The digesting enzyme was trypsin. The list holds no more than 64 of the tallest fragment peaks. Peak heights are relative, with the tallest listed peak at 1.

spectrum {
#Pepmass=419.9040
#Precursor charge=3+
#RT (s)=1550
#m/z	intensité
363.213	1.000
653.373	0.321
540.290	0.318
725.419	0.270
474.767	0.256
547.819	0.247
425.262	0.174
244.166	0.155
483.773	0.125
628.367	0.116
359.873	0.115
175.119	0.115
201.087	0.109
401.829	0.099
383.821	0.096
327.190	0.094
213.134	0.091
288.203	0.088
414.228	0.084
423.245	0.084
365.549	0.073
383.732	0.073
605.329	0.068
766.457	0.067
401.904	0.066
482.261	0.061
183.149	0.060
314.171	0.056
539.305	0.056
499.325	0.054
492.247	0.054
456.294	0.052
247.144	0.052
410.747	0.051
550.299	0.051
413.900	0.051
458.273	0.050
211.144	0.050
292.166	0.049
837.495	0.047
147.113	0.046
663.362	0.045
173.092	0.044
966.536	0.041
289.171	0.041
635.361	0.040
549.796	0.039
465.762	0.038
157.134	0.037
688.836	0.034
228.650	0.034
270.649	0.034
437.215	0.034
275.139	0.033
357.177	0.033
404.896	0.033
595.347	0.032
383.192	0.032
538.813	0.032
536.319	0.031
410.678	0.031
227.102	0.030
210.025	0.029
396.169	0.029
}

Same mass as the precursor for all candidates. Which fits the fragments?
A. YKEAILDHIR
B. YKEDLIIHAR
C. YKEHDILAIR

Select A (YKEAILDHIR). Tally of matched b and y ions: 17 for A, 6 for B and 7 for C.

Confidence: very strong, 99%
Assignments: 175.119 = y1, 288.203 = y2, 425.262 = y3, 213.134 = y3²⁺, 540.290 = y4, 270.649 = y4²⁺, 653.373 = y5, 327.190 = y5²⁺, 766.457 = y6, 383.732 = y6²⁺, 837.495 = y7, 966.536 = y8, 483.773 = y8²⁺, 547.819 = y9²⁺, 365.549 = y9³⁺, 292.166 = b2, 492.247 = b4, 605.329 = b5, 635.361 = y5-H2O, 474.767 = y8-H2O²⁺, 538.813 = y9-H2O²⁺, 539.305 = y9-NH3²⁺, 275.139 = b2-NH3, 413.900 = precursor-H2O³⁺, 414.228 = precursor-NH3³⁺, 173.092 = EA-CO internal, 201.087 = EA internal, 314.171 = EAI internal